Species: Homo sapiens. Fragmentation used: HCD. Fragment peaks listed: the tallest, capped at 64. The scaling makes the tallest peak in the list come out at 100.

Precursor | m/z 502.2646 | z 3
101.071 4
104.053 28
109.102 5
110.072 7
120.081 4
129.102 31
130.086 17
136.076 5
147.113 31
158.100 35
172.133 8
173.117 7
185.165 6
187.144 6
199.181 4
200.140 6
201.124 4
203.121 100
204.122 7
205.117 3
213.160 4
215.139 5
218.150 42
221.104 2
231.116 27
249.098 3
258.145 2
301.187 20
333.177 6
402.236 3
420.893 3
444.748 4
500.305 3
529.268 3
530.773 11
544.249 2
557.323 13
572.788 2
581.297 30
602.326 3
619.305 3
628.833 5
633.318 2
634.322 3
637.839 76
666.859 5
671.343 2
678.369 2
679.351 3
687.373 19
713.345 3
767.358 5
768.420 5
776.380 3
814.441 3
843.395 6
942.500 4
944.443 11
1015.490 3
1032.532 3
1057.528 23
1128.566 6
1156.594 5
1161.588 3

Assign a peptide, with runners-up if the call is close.
MVLTGDRISAQDAK
Match confidence: 0.99

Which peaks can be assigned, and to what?
m/z 147.113: y1
m/z 218.150: y2
m/z 333.177: y3
m/z 619.305: y6
m/z 444.748: y8(2+)
m/z 530.773: y10(2+)
m/z 1161.588: y11
m/z 581.297: y11(2+)
m/z 637.839: y12(2+)
m/z 687.373: y13(2+)
m/z 231.116: b2
m/z 129.102: y1-H2O
m/z 130.086: y1-NH3
m/z 200.140: y2-H2O
m/z 201.124: y2-NH3
m/z 572.788: y11-NH3(2+)
m/z 628.833: y12-H2O(2+)
m/z 678.369: y13-H2O(2+)
m/z 203.121: a2
m/z 185.165: int(VL-CO)
m/z 187.144: int(LT-CO)
m/z 213.160: int(VL)
m/z 215.139: int(LT)
m/z 101.071: imm Q
m/z 104.053: imm M

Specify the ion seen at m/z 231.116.
m/z 231.116 is identified as b2, representing the first 2 residues (MV), charge 1+.

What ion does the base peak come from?
m/z 203.121 is due to a2, that is, the first 2 residues (MV), charge 1+, minus CO.

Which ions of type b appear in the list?
b2.

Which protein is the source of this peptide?
Enoyl-CoA hydratase, mitochondrial (ECHS1, P30084), residues 191 to 204.